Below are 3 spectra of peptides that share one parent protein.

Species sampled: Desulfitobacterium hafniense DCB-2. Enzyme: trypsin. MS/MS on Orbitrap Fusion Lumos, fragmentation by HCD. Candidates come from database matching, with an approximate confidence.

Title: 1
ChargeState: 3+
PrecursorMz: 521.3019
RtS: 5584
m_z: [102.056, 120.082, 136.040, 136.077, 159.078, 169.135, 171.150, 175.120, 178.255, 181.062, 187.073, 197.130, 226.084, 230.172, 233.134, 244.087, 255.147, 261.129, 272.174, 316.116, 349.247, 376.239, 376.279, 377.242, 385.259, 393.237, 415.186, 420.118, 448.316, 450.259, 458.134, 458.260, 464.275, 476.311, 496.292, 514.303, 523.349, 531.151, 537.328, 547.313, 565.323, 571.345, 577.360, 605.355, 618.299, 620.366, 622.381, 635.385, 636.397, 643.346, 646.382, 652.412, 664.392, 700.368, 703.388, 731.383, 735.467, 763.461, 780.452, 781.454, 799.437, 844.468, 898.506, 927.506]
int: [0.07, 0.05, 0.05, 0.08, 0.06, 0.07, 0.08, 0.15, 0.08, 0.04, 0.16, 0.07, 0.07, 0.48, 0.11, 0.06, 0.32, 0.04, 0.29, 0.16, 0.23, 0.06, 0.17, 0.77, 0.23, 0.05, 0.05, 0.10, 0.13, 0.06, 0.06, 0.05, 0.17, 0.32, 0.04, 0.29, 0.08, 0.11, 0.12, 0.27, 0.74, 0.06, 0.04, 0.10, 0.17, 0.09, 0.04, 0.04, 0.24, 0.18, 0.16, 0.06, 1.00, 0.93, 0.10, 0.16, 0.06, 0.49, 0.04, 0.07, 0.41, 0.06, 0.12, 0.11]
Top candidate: (+229.16)-FSTVVVGEEIPR
Confidence: 0.99
Fragment assignments: 102.056 -> Imm-E, 120.082 -> Imm-F, 159.078 -> internal-GE-CO, 175.120 -> y1, 187.073 -> internal-GE, 230.172 -> whole tag, 255.147 -> y2-NH3, 272.174 -> y2, 316.116 -> internal-GEE, 349.247 -> a1, 377.242 -> b1, 385.259 -> y3, 415.186 -> internal-VGEE, 464.275 -> b2, 496.292 -> y4-H2O, 514.303 -> y4, 537.328 -> a3, 547.313 -> b3-H2O, 565.323 -> b3, 636.397 -> a4, 643.346 -> y5, 646.382 -> b4-H2O, 664.392 -> b4, 700.368 -> y6, 735.467 -> a5, 763.461 -> b5, 781.454 -> precursor^2+, 799.437 -> y7, 898.506 -> y8

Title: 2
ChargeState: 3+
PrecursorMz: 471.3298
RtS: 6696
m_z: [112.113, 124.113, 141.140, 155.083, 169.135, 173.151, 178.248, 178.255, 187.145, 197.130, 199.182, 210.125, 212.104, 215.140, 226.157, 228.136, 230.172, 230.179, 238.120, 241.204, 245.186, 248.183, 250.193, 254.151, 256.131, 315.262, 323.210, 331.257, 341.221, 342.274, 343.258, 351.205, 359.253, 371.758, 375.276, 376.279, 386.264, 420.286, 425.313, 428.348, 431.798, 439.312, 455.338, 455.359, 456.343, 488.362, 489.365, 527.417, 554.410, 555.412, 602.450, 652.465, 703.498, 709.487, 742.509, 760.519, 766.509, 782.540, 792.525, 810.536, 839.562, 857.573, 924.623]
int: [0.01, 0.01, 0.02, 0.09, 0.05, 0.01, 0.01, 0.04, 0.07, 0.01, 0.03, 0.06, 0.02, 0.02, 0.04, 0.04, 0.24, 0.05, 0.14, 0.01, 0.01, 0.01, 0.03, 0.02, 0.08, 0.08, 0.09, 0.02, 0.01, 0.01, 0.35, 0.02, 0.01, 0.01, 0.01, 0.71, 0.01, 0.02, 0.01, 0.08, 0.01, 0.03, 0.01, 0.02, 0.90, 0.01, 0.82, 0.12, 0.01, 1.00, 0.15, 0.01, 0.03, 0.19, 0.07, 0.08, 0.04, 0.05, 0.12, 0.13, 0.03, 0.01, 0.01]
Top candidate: (+229.16)-LLVPGTLLK(+229.16)
Confidence: 0.99
Fragment assignments: 155.083 -> internal-PG, 169.135 -> internal-VP-CO, 187.145 -> internal-TL-CO, 197.130 -> internal-VP, 215.140 -> internal-TL, 230.172 -> whole tag, 238.120 -> internal-PGT-H2O, 245.186 -> y2^2+, 254.151 -> internal-VPG, 256.131 -> internal-PGT, 315.262 -> a1, 343.258 -> b1, 359.253 -> y1-NH3, 371.758 -> y5-H2O^2+, 376.279 -> y1, 420.286 -> y6-H2O^2+, 428.348 -> a2, 456.343 -> b2, 489.365 -> y2, 527.417 -> a3, 555.412 -> b3, 602.450 -> y3, 652.465 -> b4, 703.498 -> y4, 709.487 -> b5, 742.509 -> y5-H2O, 760.519 -> y5, 782.540 -> a6, 792.525 -> b6-H2O, 810.536 -> b6, 839.562 -> y6-H2O, 857.573 -> y6

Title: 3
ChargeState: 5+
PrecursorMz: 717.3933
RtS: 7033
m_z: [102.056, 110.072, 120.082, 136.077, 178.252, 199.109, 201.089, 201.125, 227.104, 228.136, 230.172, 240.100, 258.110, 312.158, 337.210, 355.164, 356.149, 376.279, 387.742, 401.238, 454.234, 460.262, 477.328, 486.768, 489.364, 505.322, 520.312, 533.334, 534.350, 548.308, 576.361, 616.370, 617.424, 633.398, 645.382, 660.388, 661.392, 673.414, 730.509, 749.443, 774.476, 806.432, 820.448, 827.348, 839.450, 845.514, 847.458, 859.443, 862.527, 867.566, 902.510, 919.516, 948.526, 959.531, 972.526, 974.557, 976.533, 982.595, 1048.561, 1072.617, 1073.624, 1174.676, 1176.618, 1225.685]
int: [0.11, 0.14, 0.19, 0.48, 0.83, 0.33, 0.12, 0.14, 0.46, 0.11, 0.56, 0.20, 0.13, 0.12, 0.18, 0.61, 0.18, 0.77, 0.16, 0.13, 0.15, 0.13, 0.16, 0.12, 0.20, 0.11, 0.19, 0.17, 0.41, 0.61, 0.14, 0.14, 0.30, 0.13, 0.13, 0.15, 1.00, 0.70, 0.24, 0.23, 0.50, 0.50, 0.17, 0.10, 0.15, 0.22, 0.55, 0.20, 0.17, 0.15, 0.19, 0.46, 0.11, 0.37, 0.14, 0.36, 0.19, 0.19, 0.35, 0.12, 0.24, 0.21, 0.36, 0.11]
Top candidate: (+229.16)-GGGFLLAEVTPEQVYVPEELNEDHLQLK(+229.16)
Confidence: 0.99
Fragment assignments: 102.056 -> Imm-E, 110.072 -> Imm-H, 120.082 -> Imm-F, 136.077 -> Imm-Y, 230.172 -> whole tag, 355.164 -> internal-PEQ, 356.149 -> internal-PEE, 376.279 -> y1, 401.238 -> b3, 454.234 -> internal-PEQV, 489.364 -> y2, 520.312 -> a4, 548.308 -> b4, 617.424 -> y3, 633.398 -> a5, 661.392 -> b5, 730.509 -> y4, 774.476 -> b6, 845.514 -> b7, 847.458 -> y12^2+, 867.566 -> y5, 974.557 -> b8, 982.595 -> y6, 1073.624 -> b9, 1174.676 -> b10, 1225.685 -> y8

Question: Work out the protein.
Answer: Acyl-CoA dehydrogenase domain protein (Dhaf_4530, B8FWN3).

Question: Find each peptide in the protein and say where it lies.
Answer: GGGFLLAEVTPEQVYVPEELNEDHLQLK (9-36), FSTVVVGEEIPR (91-102), LLVPGTLLK (409-417).

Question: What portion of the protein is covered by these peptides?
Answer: The peptides cover 49 of the 591 residues, i.e. 8%.